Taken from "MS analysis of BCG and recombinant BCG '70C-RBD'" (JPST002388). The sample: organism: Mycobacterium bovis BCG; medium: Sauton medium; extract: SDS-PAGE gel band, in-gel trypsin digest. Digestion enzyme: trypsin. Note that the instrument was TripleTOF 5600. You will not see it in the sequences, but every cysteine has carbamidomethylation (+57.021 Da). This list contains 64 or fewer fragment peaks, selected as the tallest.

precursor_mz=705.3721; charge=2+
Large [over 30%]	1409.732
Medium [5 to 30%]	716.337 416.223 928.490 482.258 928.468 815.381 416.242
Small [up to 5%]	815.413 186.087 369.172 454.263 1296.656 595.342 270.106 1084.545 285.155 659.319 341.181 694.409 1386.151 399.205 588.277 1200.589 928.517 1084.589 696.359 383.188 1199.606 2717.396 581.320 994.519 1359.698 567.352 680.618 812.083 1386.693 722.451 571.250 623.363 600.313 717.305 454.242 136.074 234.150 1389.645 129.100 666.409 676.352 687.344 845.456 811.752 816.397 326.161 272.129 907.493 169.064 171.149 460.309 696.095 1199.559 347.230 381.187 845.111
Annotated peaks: 416.22 = y4; 588.28 = y6 +GD; 659.32 = y7 +A; 716.34 = y8 +G; 815.41 = y9 +V; 928.49 = y10 +L; 1084.59 = y12 +GV; 1199.61 = y13 +D; 600.31 = y13²⁺; 1296.66 = y14 +P; 383.19 = b4; 482.26 = b5 +V; 595.34 = b6 +L; 694.41 = b7 +V; 994.52 = b11; 399.21 = y4-NH3; 571.25 = y6-NH3; 567.35 = a6; 696.36 = prec-H2O²⁺; 186.09 = int. GAG; 285.16 = int. VGAG
Interpretation: LPDGVLVGAGDGPSR
Conf.: near certain, 99%
Other candidates: -
Chemical formula: C60H100N18O21
Precursor error: -1.0 ppm
Explained intensity: 32%
Backbone bonds with an ion: 10 of 14